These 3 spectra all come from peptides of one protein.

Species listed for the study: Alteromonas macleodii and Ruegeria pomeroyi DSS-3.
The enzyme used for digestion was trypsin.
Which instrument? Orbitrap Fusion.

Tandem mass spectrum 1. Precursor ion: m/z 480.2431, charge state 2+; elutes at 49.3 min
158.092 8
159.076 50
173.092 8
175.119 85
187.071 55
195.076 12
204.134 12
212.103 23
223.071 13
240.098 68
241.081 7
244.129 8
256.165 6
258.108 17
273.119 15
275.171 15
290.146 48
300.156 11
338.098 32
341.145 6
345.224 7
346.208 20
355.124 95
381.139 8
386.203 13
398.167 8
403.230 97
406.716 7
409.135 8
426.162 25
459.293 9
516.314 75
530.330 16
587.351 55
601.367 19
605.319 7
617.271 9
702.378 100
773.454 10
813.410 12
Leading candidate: EQDALIDR
Estimated confidence: high
Peak annotations:
y(1) 175.119
y(2) 290.146
y(3) 403.230
y(4) 516.314
y(5) 587.351
y(6) 702.378
b(2) 258.108
y(1)-NH3 158.092
y(2)-NH3 273.119
y(3)-NH3 386.203
y(7)-NH3 813.410
y(7)-H2O++ 406.716
b(2)-H2O 240.098
b(2)-NH3 241.081
b(3)-H2O 355.124
b(4)-H2O 426.162
internal-DAL 300.156
Probable second peptide in the scan: DAATAAIAAGK, charge 2, m/z 480.26; its peaks: b(2) 187.071, y(2) 204.134, y(3) 275.171, y(4) 346.208, y(5) 459.293, y(6) 530.330, y(7) 601.367, y(9) 773.454

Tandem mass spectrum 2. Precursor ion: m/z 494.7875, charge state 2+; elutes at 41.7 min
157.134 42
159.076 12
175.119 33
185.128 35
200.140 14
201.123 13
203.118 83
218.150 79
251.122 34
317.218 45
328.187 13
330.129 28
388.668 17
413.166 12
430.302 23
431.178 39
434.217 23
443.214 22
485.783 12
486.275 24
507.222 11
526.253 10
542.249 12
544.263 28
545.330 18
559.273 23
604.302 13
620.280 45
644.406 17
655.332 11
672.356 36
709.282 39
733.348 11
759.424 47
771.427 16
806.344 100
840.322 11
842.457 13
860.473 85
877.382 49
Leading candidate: KTDVDIVAK
Estimated confidence: high
Peak annotations:
y(2) 218.150
y(3) 317.218
y(4) 430.302
y(5) 545.330
y(7) 759.424
y(8) 860.473
b(5) 559.273
b(6) 672.356
b(7) 771.427
b(8) 842.457
y(2)-H2O 200.140
y(2)-NH3 201.123
b(5)-NH3 542.249
b(6)-NH3 655.332
precursor-H2O++ 485.783
precursor-NH3++ 486.275
internal-VDI 328.187
internal-DVD 330.129
internal-TDVD 431.178
internal-DVDI 443.214
Probable second peptide in the scan: LAGEGEAGMR, charge 2, m/z 495.74; its peaks: y(1) 175.119, b(2) 185.128, y(4) 434.217, y(6) 620.280, y(8) 806.344, y(9) 877.382

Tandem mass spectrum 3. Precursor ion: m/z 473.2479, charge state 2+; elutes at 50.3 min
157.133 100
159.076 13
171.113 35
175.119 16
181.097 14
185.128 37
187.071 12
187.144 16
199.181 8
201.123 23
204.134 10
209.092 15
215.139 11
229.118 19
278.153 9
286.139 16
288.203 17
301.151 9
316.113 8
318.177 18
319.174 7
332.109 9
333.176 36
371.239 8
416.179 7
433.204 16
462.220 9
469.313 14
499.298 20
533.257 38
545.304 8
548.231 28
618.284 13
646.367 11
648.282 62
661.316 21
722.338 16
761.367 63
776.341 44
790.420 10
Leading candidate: ALIDAEGEK
Estimated confidence: high
Peak annotations:
y(3) 333.176
y(4) 462.220
y(5) 533.257
y(6) 648.282
y(7) 761.367
b(2) 185.128
a(2) 157.133
internal-DA-CO 159.076
internal-DA 187.071
internal-ID-CO 201.123
internal-ID 229.118
internal-DAE 316.113

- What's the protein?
  DEAD-box ATP-dependent RNA helicase RhpA (rhlE, Q5LTH1, Ruegeria pomeroyi).

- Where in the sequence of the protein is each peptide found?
  EQDALIDR (115-122), ALIDAEGEK (243-251), KTDVDIVAK (262-270).

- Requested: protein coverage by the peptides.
  They cover 26 of 471 residues (6%).